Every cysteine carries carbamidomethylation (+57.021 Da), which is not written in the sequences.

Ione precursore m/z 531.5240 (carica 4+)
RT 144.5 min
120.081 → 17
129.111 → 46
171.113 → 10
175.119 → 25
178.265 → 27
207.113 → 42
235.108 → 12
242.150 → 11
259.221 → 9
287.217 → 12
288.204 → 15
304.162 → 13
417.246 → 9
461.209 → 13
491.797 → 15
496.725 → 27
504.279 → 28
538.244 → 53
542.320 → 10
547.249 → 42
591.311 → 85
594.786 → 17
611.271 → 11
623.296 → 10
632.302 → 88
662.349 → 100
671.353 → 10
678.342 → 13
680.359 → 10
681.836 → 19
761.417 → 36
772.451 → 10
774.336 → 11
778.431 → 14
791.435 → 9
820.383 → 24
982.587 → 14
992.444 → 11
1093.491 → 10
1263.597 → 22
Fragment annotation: 175.119 = y1 +R | 304.162 = y2 +E | 417.246 = y3 +I | 504.279 = y4 +S | 591.311 = y5 +S | 662.349 = y6 +A | 761.417 = y7 +V | 611.271 = b5 | 774.336 = b6 +Y | 461.209 = b7²⁺ +F | 992.444 = b8 +A | 496.725 = b8²⁺ | 1093.491 = b9 +T | 547.249 = b9²⁺ | 1263.597 = b11 +LG | 632.302 = b11²⁺ | 681.836 = b12²⁺ +V | 538.244 = b9-H2O²⁺ | 594.786 = b10-H2O²⁺ | 623.296 = b11-H2O²⁺ | 171.113 = int. LG | 120.081 = F immonium
Potential peptides:
* DRHAMYFATLGVVASSIER (confident, 99%)
Modified residues: none; Molecular formula: C93H147N27O28S; Monoisotopic mass: 2122.0630 Da; Precursor mass error: +1.9 ppm; Share of listed intensity explained: 68%; Backbone bonds with an ion: 13 of 18; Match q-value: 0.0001; Measured neutral mass: 2122.067 Da

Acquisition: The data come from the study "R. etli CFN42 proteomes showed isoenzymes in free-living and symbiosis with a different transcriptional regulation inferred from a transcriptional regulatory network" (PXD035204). Sample origin: Rhizobium etli CFN 42. The sample: strain: CFN42; material: free-living cells; setting: free-living culture; time: 6 h growth; medium: minimal medium with ammonium chloride and succinate. Proteolysis: trypsin. Instrument = LTQ; fragmentation = HCD.